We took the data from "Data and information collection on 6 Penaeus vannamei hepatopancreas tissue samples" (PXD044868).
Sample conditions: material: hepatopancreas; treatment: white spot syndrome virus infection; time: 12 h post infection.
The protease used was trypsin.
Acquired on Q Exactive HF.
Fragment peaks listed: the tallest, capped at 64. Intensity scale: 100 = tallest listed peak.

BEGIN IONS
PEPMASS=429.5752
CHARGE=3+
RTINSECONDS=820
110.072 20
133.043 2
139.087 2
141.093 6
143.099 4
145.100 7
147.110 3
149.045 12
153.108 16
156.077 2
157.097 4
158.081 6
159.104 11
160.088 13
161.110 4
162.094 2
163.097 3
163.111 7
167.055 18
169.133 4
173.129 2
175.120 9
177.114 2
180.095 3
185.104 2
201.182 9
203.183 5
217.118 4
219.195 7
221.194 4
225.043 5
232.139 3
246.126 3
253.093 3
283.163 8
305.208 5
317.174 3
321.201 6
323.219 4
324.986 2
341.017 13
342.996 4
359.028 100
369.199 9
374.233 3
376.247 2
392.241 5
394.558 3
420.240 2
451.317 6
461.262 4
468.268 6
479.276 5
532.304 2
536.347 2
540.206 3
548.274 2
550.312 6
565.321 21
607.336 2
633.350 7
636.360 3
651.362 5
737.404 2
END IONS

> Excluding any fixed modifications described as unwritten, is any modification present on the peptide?
Yes, it is modified: an iTRAQ 8-plex tag on the N-terminus.

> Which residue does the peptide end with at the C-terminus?
R = arginine.

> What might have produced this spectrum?
(itraq8)-SSATAPVHGR
Assignment confidence: very high

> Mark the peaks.
110.072 = imm. H; 175.120 = y1; 185.104 = y3++; 232.139 = y2; 283.163 = y5++; 369.199 = y3; 392.241 = b1; 461.262 = b2-H2O; 468.268 = y4; 479.276 = b2; 532.304 = b3-H2O; 550.312 = b3; 565.321 = y5; 633.350 = b4-H2O; 636.360 = y6; 651.362 = b4; 737.404 = y7

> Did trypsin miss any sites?
There are none.

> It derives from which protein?
Uncharacterized protein (C7M84_007777, A0A3R7P2P3), residues 253 to 262.

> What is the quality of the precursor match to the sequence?
The m/z calculates to 429.5755, so the error is -0.6 ppm.

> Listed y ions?
y1, y2, y3, y4, y5, y6 and y7.